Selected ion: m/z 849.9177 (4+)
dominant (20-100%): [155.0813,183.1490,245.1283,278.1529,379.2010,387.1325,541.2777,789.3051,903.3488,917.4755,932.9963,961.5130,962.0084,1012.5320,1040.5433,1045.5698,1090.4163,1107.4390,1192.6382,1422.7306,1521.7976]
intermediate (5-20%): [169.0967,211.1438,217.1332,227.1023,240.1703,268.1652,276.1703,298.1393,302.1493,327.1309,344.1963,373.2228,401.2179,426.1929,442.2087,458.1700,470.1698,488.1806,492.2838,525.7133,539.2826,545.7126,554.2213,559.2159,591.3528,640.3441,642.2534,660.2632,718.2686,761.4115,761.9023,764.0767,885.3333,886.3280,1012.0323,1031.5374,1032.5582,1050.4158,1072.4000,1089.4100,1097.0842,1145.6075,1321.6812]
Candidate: APEC[Carbamidomethyl]TTENFGPIGTGPFVVTEFKPNDVITMK (good) or PAEC[Carbamidomethyl]TTENFGPIGTGPFVVTEFKPNDVITMK (speculative)
The order of two neighbouring residues is in doubt.
Modifications: carbamidomethylation on C4
Intensity explained: 87%
Bonds covered: 24 of 30
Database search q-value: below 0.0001
From protein: Peptide/opine/nickel uptake family ABC transporter, periplasmic substrate-binding protein (SPO2814, Q5LPN4)
Residues: 192-222
Organism: Ruegeria pomeroyi
Order not shown by the fragments: A1-P2, P16-V18, P24-D26, M30-K31
Annotation, taking the likeliest candidate: 278.1529: y2 | 379.2010: y3 | 492.2838: y4 | 591.3528: y5 | 917.4755: y8 | 1045.5698: y9 | 1192.6382: y10 | 1321.6812: y11 | 1422.7306: y12 | 1521.7976: y13 | 932.9963: y16²⁺ | 961.5130: y17²⁺ | 1012.0323: y18²⁺ | 1040.5433: y19²⁺ | 1097.0842: y20²⁺ | 1145.6075: y21²⁺ | 764.0767: y21³⁺ | 169.0967: b2 | 298.1393: b3 | 458.1700: b4 | 559.2159: b5 | 660.2632: b6 | 789.3051: b7 | 903.3488: b8 | 1050.4158: b9 | 1107.4390: b10 | 1031.5374: y19-H2O²⁺ | 642.2534: b6-H2O | 885.3333: b8-H2O | 886.3280: b8-NH3 | 1090.4163: b10-NH3 | 155.0813: internal GP | 183.1490: internal PI-CO | 211.1438: internal PI | 217.1332: internal PF-CO | 227.1023: internal PE | 245.1283: internal PF | 268.1652: internal GPI | 276.1703: internal FK | 302.1493: internal FGP | 327.1309: internal PND | 344.1963: internal PFV | 373.2228: internal FKP | 387.1325: internal PEC[Carbamidomethyl] | 401.2179: internal GPFV | 488.1806: internal PEC[Carbamidomethyl]T | 539.2826: internal PNDVI | 718.2686: internal PEC[Carbamidomethyl]TTE | 962.0084: y17²⁺ M+1 | 1012.5320: y18²⁺ M+1

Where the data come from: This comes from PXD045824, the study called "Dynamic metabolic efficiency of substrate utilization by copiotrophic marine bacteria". Species listed for the study: Alteromonas macleodii and Ruegeria pomeroyi DSS-3. Conditions of this sample: strain: DSS-3; material: cells; medium: glucose + acetate. Proteolysis: trypsin. Instrument | Orbitrap Fusion.